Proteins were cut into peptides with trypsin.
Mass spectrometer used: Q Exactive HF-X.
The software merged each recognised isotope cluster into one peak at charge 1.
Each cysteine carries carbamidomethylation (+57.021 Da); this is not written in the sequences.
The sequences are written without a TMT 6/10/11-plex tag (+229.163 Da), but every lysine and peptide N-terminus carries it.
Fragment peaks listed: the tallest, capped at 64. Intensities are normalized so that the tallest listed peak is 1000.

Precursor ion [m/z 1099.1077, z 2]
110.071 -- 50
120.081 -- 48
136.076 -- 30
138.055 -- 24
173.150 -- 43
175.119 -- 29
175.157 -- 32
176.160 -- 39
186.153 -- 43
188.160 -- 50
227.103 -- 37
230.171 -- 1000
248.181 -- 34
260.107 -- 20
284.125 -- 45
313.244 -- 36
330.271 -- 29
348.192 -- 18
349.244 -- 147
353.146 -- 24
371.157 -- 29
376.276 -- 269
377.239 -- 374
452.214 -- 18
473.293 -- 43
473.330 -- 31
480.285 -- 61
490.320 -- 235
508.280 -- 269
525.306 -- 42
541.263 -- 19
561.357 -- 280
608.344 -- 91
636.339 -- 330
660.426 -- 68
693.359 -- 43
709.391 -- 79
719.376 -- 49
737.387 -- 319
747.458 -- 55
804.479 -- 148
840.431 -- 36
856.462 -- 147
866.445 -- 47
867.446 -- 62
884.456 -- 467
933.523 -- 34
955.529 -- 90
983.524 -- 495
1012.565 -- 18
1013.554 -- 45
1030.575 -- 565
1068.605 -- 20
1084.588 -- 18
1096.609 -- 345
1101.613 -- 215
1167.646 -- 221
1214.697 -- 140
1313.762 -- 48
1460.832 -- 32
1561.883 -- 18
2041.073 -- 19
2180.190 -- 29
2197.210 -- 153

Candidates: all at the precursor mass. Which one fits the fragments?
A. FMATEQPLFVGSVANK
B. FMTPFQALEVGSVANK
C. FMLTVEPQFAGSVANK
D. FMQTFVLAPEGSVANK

Answer: D

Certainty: near certain, 99%
Interpreted peaks: y(1) 376.276, y(2) 490.320, y(3) 561.357, y(4) 660.426, y(5) 747.458, y(6) 804.479, y(7) 933.523, y(8) 1030.575, y(9) 1101.613, y(10) 1214.697, y(11) 1313.762, y(12) 1460.832, y(13) 1561.883, b(1) 377.239, b(2) 508.280, b(3) 636.339, b(4) 737.387, b(5) 884.456, b(6) 983.524, b(7) 1096.609, b(8) 1167.646, y(2)-NH3 473.293, y(8)-H2O 1012.565, y(8)-NH3 1013.554, y(9)-NH3 1084.588, b(4)-H2O 719.376, b(5)-H2O 866.445, a(1) 349.244, a(2) 480.285, a(3) 608.344, a(4) 709.391, a(5) 856.462, a(6) 955.529, precursor 2197.210, internal PE 227.103, internal MQ 260.107, internal PEG 284.125, internal TFV 348.192, internal PEGS 371.157, internal PEGSVA 541.263, imm. F 120.081, tag ion 230.171